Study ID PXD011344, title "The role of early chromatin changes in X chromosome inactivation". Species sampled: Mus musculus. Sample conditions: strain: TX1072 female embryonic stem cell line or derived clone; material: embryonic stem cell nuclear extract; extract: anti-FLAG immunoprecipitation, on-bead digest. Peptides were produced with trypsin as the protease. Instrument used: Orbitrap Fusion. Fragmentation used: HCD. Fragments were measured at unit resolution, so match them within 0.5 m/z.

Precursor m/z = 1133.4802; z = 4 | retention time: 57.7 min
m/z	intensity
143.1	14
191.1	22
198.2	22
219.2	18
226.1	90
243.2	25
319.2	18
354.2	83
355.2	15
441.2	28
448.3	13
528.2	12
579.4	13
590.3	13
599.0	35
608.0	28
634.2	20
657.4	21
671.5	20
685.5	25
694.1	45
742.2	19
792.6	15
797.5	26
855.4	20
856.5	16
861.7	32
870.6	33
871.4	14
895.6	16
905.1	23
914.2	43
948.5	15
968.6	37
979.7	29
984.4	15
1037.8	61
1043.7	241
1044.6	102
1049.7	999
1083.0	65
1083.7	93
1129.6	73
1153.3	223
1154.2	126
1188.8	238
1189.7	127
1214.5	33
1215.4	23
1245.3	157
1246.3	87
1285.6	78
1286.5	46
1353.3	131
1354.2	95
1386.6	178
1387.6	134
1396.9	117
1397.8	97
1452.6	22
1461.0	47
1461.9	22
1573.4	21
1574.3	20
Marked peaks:
a2+: 191.1
b2+: 219.2
y3+: 319.2
b11++: 608.0
b13++: 694.1
b8+: 855.4
b16++: 870.6
y16++: 979.7
b9+: 984.4
y28+++: 1083.0
y19++: 1153.3
y20++: 1188.8
b11+: 1214.5
b11+ 13C: 1215.4
y21++: 1245.3
b12+: 1285.6
b12+ 13C: 1286.5
y23++ or b25++: 1353.3
b13+: 1386.6
b13+ 13C: 1387.6
y24++: 1396.9
y25++: 1461.0
y27++: 1573.4
Ranking:
1) SMANEANHEETATPQQSSELASMEMNESSRWTEEEMETAK (0.99)
Matched intensity: 37%; Bonds covered: 13 of 39; Taxon: Mus musculus